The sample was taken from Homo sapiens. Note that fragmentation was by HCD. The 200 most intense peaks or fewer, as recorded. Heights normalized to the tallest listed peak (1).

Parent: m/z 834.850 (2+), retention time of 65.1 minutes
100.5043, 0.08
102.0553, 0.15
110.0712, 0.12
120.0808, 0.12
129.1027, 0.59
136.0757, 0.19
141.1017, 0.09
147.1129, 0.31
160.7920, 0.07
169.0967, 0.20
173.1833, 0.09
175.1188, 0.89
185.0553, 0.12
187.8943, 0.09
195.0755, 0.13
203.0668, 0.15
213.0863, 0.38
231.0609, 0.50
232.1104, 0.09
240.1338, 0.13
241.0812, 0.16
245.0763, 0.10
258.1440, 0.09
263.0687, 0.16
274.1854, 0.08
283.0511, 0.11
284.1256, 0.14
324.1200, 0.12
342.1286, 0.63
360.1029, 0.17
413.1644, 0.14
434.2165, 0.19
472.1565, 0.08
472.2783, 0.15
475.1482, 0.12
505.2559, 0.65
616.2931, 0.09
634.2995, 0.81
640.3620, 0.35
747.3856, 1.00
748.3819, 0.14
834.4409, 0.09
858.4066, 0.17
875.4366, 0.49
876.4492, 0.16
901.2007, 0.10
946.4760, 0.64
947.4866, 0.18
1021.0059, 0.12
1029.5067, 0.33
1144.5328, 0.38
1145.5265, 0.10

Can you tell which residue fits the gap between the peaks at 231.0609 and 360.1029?
It works out to 129.0420, which fits glutamate (E) (residue mass 129.0426).

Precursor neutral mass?
A neutral mass of 1667.685 Da follows from (m/z − 1.00728) × 2.

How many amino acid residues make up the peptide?
Residue count: 14.

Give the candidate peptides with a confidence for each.
DDETDM(+15.99)AQLEAC(+57.02)VR (0.99)

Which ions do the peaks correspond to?
175.1188: y1 | 274.1854: y2 | 434.2165: y3 | 505.2559: y4 | 634.2995: y5 | 747.3856: y6 | 875.4366: y7 | 946.4760: y8 | 231.0609: b2 | 360.1029: b3 | 616.2931: y5-18 | 858.4066: y7-17 | 1029.5067: y9-64 | 1144.5328: y10-64 | 203.0668: a2 | 245.0763: internal DE | 263.0687: internal DM(+15.99) | 102.0553: E immonium | 947.4866: y8 iso1 | 1145.5265: y10-64 iso1

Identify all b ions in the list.
b2 and b3.

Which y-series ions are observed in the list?
y1, y2, y3, y4, y5, y6, y7 and y8.